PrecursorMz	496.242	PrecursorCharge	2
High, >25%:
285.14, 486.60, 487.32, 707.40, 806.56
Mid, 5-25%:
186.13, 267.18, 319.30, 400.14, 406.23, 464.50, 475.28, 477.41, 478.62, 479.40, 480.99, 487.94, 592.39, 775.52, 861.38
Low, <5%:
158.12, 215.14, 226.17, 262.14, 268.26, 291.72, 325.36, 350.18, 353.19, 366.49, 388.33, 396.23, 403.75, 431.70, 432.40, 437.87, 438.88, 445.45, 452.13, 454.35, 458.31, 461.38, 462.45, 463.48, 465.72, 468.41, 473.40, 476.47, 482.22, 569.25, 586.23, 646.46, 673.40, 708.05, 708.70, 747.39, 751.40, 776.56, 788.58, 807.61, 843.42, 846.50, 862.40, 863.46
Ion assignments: 262.14 y2 +SR | 319.30 y3 +G | 406.23 y4 +S | 592.39 y6 +VS | 707.40 y7 +D | 806.56 y8 +V | 186.13 b2 +NA | 285.14 b3 +V | 400.14 b4 +D | 586.23 b6 +VS | 673.40 b7 +S | 388.33 y4-H2O | 475.28 y5-H2O | 267.18 b3-H2O | 569.25 b6-NH3 | 487.32 parent-H2O 2+ | 807.61 y8 13C
Sequences that fit:
1) NAVDVSSGSR, very high, 99%
Chemical formula: C38H66N14O17
Share of listed intensity explained: 55%
Backbone bonds with an ion: 6 of 9
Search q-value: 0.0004
Source protein: Lipocalin-like domain-containing protein (DW011_15975, A0A139JSF7)
Precursor neutral mass: 990.469 Da
Order not fixed by the main ion series: N1-A2, V5-S6, S9-R10

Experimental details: The sample derives from Bacteroides thetaiotaomicron. Bacteroides thetaiotaomicron strain 3731 was grown on seaweed-derived carrageenan or galactose as the sole carbon source, in triplicate. Soluble, secreted and membrane proteomes were enriched and analysed by LC-MS/MS to find proteins used in seaweed polysaccharide degradation. Experimental condition: strain: 3731. The proteins were cleaved with trypsin. The spectra come from LTQ Orbitrap Classic, and fragmentation was by CID. Expect fragment mass errors of up to 0.5 m/z.